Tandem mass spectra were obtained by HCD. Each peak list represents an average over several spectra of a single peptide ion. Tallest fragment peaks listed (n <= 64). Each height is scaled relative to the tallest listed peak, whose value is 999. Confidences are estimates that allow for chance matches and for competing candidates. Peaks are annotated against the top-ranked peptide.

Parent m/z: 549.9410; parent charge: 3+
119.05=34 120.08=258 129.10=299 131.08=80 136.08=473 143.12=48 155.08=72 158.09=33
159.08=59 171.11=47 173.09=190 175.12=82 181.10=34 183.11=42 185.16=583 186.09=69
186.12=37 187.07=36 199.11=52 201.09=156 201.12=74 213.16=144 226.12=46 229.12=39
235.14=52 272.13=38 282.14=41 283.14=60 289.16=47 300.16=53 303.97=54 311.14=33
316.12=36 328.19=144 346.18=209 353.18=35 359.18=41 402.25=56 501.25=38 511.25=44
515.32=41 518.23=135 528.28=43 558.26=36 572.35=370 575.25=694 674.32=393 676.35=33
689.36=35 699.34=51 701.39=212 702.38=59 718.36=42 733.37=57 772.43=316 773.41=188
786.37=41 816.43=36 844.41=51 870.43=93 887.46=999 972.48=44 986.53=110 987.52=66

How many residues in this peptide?
The peptide is 18 residues long.

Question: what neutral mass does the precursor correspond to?
Subtract 1.00728 from the m/z and multiply the result by 3: 1646.801 Da.

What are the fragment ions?
175.12  y1 +R
346.18  y3 +NG
518.23  y5 +GD
575.25  y6 +G
674.32  y7 +V
773.41  y8 +V
844.41  y9 +A
972.48  y11 +GA
159.08  b2 +SA
676.35  b7
733.37  b8 +G
158.09  y1-NH3
511.25  b6-H2O
786.37  b9-H2O
131.08  a2
282.14  int. PTT-H2O
300.16  int. PTT
120.08  immonium F

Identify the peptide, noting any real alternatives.
  SAPTTAFGAAVVGGDNGR: confident, 99%

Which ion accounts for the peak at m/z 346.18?
m/z 346.18 is identified as y3, representing the last 3 residues (NGR), charge 1+.

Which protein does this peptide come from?
Outer membrane protein assembly factor BamB (bamB, P77774), residues 198 to 215.

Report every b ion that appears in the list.
b2, b7 and b8.